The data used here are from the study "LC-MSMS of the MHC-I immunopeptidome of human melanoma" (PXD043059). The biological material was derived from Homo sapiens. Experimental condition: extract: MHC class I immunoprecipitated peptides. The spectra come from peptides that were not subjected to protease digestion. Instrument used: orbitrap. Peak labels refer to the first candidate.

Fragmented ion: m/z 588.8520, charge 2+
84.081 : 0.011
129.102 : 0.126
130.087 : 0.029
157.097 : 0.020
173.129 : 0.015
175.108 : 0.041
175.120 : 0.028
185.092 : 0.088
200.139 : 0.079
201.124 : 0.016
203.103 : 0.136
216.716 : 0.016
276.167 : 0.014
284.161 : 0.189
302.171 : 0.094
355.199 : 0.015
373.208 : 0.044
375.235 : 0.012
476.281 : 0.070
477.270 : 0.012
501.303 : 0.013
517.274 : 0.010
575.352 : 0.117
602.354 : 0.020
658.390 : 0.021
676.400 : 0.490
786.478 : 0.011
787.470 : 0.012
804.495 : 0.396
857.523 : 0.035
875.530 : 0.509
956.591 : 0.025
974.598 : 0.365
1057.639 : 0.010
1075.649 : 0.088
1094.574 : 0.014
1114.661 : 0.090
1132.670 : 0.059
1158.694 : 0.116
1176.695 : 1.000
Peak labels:
y1 +R 175.120
y2 +T 276.167
y3 +V 375.235
y4 +T 476.281
y5 +V 575.352
y6 +T 676.400
y7 +K 804.495
y8 +A 875.530
y9 +V 974.598
y10 +T 1075.649
b2 +TT 203.103
b3 +V 302.171
b4 +A 373.208
b5 +K 501.303
b6 +T 602.354
y6-H2O 658.390
y7-H2O 786.478
y7-NH3 787.470
y8-H2O 857.523
y9-H2O 956.591
y10-H2O 1057.639
b2-H2O 185.092
b3-H2O 284.161
b4-H2O 355.199
a2 175.108
parent 1176.695
int TV-CO 173.129
int AK 200.139
int TV 201.124
K-NH3 immonium 84.081
Best match: TTVAKTVTVTR (confidence 99%)
Modifications: none; Chemical formula: C50H93N15O17; Precursor error: +1.7 ppm; Intensity explained: 89%; From protein: CCR4-NOT transcription complex subunit 1 (CNOT1, A5YKK6); Taxon: Homo sapiens; Order not shown by the fragments: none